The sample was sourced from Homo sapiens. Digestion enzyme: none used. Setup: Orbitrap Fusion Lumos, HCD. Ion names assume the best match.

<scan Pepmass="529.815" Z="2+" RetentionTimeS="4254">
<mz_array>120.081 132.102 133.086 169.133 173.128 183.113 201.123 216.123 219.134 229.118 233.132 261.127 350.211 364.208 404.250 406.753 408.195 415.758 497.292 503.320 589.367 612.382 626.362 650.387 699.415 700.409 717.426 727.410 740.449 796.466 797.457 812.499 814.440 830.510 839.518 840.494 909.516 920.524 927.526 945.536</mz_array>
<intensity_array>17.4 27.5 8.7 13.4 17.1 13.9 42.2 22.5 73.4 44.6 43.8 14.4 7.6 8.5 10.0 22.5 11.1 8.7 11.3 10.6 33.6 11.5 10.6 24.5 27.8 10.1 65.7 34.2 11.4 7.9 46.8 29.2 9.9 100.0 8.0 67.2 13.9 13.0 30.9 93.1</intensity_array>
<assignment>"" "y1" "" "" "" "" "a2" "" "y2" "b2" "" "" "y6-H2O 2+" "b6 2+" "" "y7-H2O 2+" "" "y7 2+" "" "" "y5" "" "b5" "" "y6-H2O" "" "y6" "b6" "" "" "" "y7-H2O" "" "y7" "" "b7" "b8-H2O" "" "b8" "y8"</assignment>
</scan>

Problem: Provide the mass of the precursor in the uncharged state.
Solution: The m/z less the proton mass (1.00728), all multiplied by 2, is 1057.615 Da.

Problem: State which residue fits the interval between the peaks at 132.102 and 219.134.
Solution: It works out to 87.032, which fits serine (S) (residue mass 87.032).

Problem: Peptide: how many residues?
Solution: 9 residues long.

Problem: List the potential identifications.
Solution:
- LDLQRTLSL 0.99

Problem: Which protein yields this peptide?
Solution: Ras GTPase-activating protein 4 (RASA4, O43374), residues 555 to 563 (shared; other genes: 1).

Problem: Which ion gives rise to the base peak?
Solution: The ion observed at m/z 830.510 is y7. It represents the last 7 residues (LQRTLSL), charge 1+.

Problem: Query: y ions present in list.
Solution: y1, y2, y5, y6, y7 and y8.